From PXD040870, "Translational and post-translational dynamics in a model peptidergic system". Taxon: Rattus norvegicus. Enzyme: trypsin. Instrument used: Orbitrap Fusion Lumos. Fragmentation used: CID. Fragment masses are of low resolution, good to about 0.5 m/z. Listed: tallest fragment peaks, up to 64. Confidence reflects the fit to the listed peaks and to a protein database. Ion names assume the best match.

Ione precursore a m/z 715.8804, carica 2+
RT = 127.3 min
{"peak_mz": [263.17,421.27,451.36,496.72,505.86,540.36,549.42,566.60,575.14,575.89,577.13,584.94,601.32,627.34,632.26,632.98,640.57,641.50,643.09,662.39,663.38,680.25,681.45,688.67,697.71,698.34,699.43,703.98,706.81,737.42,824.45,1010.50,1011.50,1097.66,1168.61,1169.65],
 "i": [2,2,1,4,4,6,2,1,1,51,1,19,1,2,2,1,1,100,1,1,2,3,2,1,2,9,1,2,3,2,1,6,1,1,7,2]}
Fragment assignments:
- y2 +IM, 263.17
- b5, 824.45
- b7 +SV, 1010.50
- b9 +SA, 1168.61
- b9 2+, 584.94
- prec-H2O 2+, 706.81
- b7 isotope, 1011.50
- b9 isotope, 1169.65
Top candidate: (tmtpro)-FGDLSSVSAIM, probability 90%
PTMs: a TMTpro tag on the N-terminus | Theoretical neutral mass: 1429.7448 Da | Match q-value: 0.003 | Observed mass: 1429.746 Da | Cleavage: one end was not made by the enzyme | Residues whose order the peaks leave open: F1-S5, S6-V7, S8-A9, I10-M11